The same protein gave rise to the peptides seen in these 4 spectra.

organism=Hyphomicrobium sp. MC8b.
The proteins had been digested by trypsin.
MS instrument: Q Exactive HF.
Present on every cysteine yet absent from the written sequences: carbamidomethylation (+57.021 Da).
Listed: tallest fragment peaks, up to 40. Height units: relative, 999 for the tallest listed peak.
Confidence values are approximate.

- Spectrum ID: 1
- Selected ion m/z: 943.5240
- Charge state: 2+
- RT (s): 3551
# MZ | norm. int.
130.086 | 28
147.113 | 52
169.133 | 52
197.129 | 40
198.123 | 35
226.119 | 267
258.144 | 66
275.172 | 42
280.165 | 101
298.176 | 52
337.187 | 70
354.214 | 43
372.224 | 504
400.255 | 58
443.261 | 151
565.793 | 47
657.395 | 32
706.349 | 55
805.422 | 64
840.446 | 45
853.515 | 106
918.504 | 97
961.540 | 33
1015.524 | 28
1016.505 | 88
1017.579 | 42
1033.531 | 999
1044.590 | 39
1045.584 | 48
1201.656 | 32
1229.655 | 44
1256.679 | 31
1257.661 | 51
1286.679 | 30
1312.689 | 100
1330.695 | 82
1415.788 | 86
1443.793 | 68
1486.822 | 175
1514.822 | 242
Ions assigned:
147.113: y1+
275.172: y2+
372.224: y3+
443.261: y4+
657.395: y6+
853.515: y8+
706.349: b6+
805.422: b7+
918.504: b8+
1033.531: b9+
565.793: b10++
1229.655: b11+
1330.695: b12+
1443.793: b13+
1514.822: b14+
130.086: y1-NH3+
258.144: y2-NH3+
354.214: y3-H2O+
1015.524: b9-H2O+
1016.505: b9-NH3+
1312.689: b12-H2O+
1201.656: a11+
1415.788: a13+
1486.822: a14+
169.133: int(PV-CO)
197.129: int(PV)
198.123: int(PQ-CO)
226.119: int(PQ)
280.165: int(PVT-H2O)
298.176: int(PVT)
Hits:
1. RYESGIVLDPVTIAPQK [99%]

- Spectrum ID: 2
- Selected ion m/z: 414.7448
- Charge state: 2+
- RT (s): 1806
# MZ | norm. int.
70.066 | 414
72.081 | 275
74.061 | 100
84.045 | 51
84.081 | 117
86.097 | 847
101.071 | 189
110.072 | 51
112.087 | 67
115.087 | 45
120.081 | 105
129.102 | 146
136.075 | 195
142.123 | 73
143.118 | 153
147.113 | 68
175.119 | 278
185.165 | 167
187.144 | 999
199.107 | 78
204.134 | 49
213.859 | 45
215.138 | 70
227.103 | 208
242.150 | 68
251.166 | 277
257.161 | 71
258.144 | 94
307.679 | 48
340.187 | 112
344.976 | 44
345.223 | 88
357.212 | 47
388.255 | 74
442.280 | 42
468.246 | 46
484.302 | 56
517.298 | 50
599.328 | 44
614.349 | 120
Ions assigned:
147.113: y1+
388.255: y3+
517.298: y4+
614.349: y5+
307.679: y5++
215.138: b2+
129.102: y1-H2O+
257.161: y2-H2O+
258.144: y2-NH3+
74.061: a1+
187.144: a2+
199.107: int(PE-CO)
227.103: int(PE)
242.150: int(LQ)
340.187: int(IPE)
468.246: int(PELQ)
70.066: immonium P
84.045: immonium E-H2O
84.081: immonium K-NH3
86.097: immonium L/I
101.071: immonium Q
Hits:
1. TIPELQK [90%]

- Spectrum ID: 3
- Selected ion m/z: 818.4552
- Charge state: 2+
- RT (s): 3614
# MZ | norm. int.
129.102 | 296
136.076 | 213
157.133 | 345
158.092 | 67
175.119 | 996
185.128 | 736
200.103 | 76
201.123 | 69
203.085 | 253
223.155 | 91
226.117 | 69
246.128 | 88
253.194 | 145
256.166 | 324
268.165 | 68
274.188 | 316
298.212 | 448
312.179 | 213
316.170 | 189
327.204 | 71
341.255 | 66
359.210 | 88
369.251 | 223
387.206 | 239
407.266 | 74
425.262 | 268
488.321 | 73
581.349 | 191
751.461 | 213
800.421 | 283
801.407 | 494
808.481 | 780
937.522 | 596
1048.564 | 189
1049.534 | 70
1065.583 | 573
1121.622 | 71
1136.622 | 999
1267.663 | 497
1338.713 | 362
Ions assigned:
175.119: y1+
312.179: y2+
425.262: y3+
581.349: y5+
751.461: y7+
808.481: y8+
937.522: y9+
1065.583: y10+
1136.622: y11+
1267.663: y12+
1338.713: y13+
185.128: b2+
298.212: b3+
369.251: b4+
158.092: y1-NH3+
1048.564: y10-NH3+
157.133: a2+
341.255: a4+
200.103: int(AQ)
203.085: int(AM)
256.166: int(AIA)
316.170: int(IAM)
327.204: int(GIGV)
387.206: int(AIAM)
Hits:
1. LAIAMAQEGGIGVIHR [99%]

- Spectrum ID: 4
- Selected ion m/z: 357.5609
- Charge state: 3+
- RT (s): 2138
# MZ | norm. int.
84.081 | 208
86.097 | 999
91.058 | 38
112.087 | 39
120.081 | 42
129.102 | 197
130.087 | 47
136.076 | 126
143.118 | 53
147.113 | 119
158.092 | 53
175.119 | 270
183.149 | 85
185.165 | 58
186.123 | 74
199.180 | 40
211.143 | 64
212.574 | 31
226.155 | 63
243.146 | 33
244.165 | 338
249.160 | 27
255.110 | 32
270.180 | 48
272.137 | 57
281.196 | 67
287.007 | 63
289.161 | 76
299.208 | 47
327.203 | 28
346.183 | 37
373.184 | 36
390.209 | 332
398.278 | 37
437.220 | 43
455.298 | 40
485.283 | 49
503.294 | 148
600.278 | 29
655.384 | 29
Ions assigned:
175.119: y1+
289.161: y2+
390.209: y3+
503.294: y4+
186.123: b2+
299.208: b3+
398.278: b4+
455.298: b5+
158.092: y1-NH3+
272.137: y2-NH3+
373.184: y3-NH3+
485.283: y4-H2O+
243.146: y4-H2O++
655.384: y6-H2O+
281.196: b3-H2O+
270.180: int(LVG)
84.081: immonium K-NH3
86.097: immonium L/I
112.087: immonium R-NH3
Hits:
1. GKLVGILTNR [99%]

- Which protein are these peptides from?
  Inosine-5'-monophosphate dehydrogenase (guaB, A0A1I7NJT1, Hyphomicrobium facile).

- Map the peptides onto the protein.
  LAIAMAQEGGIGVIHR (62-77), RYESGIVLDPVTIAPQK (93-109), GKLVGILTNR (143-152), TIPELQK (464-470).

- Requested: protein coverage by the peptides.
  Covered: 50 of 504 residues = 10%.